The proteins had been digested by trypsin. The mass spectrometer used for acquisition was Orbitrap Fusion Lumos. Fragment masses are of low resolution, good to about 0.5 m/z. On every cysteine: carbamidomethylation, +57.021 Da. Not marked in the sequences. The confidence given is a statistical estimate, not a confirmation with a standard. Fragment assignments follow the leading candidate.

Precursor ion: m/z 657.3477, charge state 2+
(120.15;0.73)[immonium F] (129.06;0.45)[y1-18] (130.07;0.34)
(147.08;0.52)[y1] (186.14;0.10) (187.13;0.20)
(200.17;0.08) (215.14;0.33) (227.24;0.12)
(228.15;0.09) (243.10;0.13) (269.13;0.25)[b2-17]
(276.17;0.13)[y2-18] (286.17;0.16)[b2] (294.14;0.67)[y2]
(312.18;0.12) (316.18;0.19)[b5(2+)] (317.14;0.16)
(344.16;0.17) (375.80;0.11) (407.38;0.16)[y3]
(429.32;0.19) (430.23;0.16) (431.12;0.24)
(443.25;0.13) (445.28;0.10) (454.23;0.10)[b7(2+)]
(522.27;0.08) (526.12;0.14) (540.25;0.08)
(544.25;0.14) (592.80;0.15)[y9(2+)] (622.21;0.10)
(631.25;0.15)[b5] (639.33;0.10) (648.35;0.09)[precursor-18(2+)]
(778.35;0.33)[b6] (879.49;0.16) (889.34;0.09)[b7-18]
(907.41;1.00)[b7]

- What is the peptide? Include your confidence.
  ERPTFFEIFK (confidence 0.99)

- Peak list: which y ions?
  y1, y2, y3 and y9.